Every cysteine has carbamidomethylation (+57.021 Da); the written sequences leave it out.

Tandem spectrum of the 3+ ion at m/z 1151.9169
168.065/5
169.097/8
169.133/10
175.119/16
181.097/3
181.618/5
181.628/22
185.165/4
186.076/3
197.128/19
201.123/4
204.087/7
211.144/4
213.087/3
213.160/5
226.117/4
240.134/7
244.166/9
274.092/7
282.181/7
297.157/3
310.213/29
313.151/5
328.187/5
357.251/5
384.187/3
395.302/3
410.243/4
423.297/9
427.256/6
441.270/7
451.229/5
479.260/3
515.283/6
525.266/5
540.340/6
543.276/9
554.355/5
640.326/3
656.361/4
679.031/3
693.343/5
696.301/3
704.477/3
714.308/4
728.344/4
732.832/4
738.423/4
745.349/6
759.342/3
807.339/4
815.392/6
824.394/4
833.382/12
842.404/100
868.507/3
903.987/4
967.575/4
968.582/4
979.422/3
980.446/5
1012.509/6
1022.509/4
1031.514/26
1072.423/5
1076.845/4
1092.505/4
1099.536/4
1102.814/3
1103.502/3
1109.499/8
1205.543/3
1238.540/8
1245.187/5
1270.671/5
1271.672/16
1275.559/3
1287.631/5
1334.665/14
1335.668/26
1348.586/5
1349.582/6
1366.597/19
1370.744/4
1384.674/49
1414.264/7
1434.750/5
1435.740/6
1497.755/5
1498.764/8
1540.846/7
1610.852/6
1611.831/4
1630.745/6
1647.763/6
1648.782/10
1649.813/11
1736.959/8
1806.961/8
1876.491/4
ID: SGSVQTCIFEEQPALPVLLPTSSGLPPGWEEK
Match confidence: strong, 90%
Mods: only the fixed ones
Calculated monoisotopic mass: 3452.7174 Da
Share of listed intensity explained: 44%
Bond coverage: 15 of 31
Identified fragments: int PAL at 282.181; int QPA at 297.157; int LPV at 310.213; b4-H2O at 313.151; int QPAL at 410.243; int LPVL at 423.297; int PTSSGL at 543.276; int PPGWEE at 696.301; y6 at 745.349; y7-H2O at 824.394; b8 at 833.382; y7 at 842.404; y17(2+) at 903.987; b9 at 980.446; y9 at 1012.509; y10 at 1099.536; b10 at 1109.499; b11 at 1238.540; y12 at 1287.631; b12-H2O at 1348.586; b12-NH3 at 1349.582; b12 at 1366.597; y13 at 1384.674; y14 at 1497.755; y14 isotope at 1498.764; y15 at 1610.852; y29(2+) at 1611.831; b15-NH3 at 1630.745; b15 at 1647.763; y17 at 1806.961
Likely interfering peptide: VLVDILSQVPESM(+15.99)FQEILPK, 2+, precursor 1151.13. Ions: b2 at 213.160; y2 at 244.166; y3 at 357.251; b4 at 427.256; b5 at 540.340; y11 at 1334.665

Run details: The analysed material came from Cricetulus griseus. Conditions of this sample: strain: CHO-K1GS (non-antibody producing); material: cell pellet; medium: CD FortiCHO with 4 mM L-glutamine; treatment: cycloheximide before harvest; dose: 100 µg/ml for 5 min; time: 96 h (exponential phase). The sample was digested using trypsin. Acquired on Orbitrap Eclipse with HCD.